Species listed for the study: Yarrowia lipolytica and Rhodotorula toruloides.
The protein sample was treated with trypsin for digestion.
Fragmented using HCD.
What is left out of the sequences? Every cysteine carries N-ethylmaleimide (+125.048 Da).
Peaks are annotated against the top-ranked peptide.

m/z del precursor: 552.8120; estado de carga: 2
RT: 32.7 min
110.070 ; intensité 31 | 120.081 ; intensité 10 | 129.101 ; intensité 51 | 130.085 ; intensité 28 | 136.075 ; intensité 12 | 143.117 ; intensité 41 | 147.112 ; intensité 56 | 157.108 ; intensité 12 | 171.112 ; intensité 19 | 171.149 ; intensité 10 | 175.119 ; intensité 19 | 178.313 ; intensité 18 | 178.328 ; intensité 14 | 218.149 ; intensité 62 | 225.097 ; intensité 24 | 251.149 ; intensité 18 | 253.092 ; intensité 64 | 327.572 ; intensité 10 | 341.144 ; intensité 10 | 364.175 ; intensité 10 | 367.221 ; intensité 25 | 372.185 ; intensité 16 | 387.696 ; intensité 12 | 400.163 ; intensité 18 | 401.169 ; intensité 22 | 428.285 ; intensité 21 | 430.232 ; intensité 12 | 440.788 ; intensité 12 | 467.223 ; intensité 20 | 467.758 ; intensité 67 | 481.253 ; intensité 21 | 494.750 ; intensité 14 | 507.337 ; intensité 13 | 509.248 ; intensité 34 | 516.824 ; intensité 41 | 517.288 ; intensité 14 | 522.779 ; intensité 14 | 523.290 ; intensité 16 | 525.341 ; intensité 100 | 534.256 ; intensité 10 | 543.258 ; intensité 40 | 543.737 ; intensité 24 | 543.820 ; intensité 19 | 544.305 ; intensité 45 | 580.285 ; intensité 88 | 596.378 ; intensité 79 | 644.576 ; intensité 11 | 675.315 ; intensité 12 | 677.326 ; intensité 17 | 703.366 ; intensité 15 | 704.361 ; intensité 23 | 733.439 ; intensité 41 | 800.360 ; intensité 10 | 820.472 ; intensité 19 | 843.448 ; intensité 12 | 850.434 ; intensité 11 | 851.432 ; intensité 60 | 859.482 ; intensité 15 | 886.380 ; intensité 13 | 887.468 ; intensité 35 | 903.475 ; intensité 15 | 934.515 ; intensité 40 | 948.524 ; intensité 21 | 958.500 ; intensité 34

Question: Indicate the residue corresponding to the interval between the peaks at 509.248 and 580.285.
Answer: The distance between the peaks is 71.037, which fits the residue mass of alanine (A), 71.037.

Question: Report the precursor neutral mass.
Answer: Neutral mass: 1103.609 Da; formula: (m/z − 1.00728) × 2.

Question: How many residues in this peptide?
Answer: Its length is 11 residues.

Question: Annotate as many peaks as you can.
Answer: 147.112 = y1, 218.149 = y2, 428.285 = y4, 525.341 = y5, 596.378 = y6, 733.439 = y7, 367.221 = y7 2+, 820.472 = y8, 934.515 = y9, 467.758 = y9 2+, 517.288 = y10 2+, 171.112 = b2, 372.185 = b4, 509.248 = b5, 580.285 = b6, 677.326 = b7, 387.696 = b8 2+, 887.468 = b9, 958.500 = b10, 129.101 = y1-H2O, 130.085 = y1-NH3, 143.117 = a2, 481.253 = a5, 544.305 = parent-NH3 2+, 225.097 = internal-SH, 110.070 = immonium H

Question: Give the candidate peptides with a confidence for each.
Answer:
1) AVNSHAPPLAK, 0.99

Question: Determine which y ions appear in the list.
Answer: y1, y2, y4, y5, y6, y7, y8, y9 and y10.

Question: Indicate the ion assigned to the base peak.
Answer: Peak at m/z 525.341, assigned y5: the last 5 residues (PPLAK), charge 1+.

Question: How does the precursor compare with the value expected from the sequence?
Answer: The theoretical value, m/z 552.8116, yields a relative error of +0.6 ppm.